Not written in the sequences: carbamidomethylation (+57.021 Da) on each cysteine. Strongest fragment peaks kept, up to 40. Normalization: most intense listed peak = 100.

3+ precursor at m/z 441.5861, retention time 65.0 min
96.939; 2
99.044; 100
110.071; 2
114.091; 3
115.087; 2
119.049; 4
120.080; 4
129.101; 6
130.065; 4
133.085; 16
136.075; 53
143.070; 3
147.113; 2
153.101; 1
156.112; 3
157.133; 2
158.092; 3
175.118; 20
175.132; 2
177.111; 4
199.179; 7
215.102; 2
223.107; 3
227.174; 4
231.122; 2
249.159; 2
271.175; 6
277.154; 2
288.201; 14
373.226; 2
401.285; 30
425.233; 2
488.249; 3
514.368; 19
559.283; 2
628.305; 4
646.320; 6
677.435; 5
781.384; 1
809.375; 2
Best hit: KLMDASYLILR (99%)
PTMs: none
Chemical formula: C60H103N15O16S
Calculated mass: 1321.7428 Da
Precursor error: -4.8 ppm
Backbone bonds with an ion: 8 of 10
Protein: Putative 2,3-bisphosphoglycerate-independent phosphoglycerate mutase (apgM, A0A0K2GIS0)
Protein positions: 199-209
Measured neutral mass: 1321.736 Da
Order taken from the database: K1-M3
Annotation:
- 175.118: y1
- 288.201: y2
- 401.285: y3
- 514.368: y4
- 677.435: y5
- 373.226: b3
- 488.249: b4
- 559.283: b5
- 646.320: b6
- 809.375: b7
- 158.092: y1-17
- 271.175: y2-17
- 628.305: b6-18
- 781.384: a7
- 199.179: int LI-28
- 227.174: int LI
- 249.159: int YL-28
- 277.154: int YL
- 136.075: Y immonium

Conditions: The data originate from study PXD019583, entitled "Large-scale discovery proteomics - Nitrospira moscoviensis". Sample: Nitrospira moscoviensis. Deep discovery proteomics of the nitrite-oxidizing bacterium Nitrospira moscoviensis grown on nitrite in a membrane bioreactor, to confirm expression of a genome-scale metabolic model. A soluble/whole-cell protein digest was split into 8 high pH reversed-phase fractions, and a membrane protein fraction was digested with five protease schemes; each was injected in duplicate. Conditions of this sample: run type: fraction series; strain: M-1; genome: NZ_CP011801.1; material: cells; medium: NOB mineral salts medium with nitrite; setting: membrane bioreactor, steady state; extract: soluble protein fraction, high pH reversed-phase fractionated; fraction: high pH fraction 6. Cleavage enzyme: trypsin. Tandem mass spectra were obtained on Q Exactive.